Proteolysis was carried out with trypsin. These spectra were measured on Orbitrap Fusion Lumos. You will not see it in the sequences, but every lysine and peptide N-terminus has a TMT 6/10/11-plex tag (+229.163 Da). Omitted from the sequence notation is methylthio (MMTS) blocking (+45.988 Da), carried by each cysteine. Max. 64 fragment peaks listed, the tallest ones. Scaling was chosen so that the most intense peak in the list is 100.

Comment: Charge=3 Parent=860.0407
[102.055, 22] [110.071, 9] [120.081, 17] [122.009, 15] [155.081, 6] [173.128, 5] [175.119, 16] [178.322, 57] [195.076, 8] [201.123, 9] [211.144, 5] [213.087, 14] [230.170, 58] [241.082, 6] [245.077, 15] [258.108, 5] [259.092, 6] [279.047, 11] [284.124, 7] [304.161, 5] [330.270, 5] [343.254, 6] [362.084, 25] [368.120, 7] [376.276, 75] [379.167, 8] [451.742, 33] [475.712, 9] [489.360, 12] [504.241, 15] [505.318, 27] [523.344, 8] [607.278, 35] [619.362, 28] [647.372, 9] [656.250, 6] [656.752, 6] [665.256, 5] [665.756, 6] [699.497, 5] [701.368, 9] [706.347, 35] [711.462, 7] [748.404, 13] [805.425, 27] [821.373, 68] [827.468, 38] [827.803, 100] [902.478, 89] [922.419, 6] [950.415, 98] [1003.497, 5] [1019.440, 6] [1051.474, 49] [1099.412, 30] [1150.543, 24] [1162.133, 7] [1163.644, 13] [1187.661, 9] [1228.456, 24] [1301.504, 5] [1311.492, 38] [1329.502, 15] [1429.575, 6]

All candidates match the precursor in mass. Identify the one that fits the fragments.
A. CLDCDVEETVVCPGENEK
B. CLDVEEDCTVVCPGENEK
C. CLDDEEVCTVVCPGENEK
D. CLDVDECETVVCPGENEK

Answer: D
Counting the matched b and y ions gives 14 for A, 14 for B, 13 for C and 17 for D.

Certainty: 0.99
Fragment assignments:
  376.28 y1
  505.32 y2
  619.36 y3
  748.40 y4
  805.43 y5
  902.48 y6
  451.74 y6^2+
  1051.47 y7
  1150.54 y8
  379.17 b1
  607.28 b3
  706.35 b4
  821.37 b5
  950.42 b6
  1099.41 b7
  1228.46 b8
  1329.50 b9
  1311.49 b9-18
  922.42 a6
  1301.50 a9
  155.08 int PG
  173.13 int TV-28
  201.12 int TV
  245.08 int DE
  279.05 int EC
  284.12 int PGE
  102.06 E immonium
  230.17 intact tag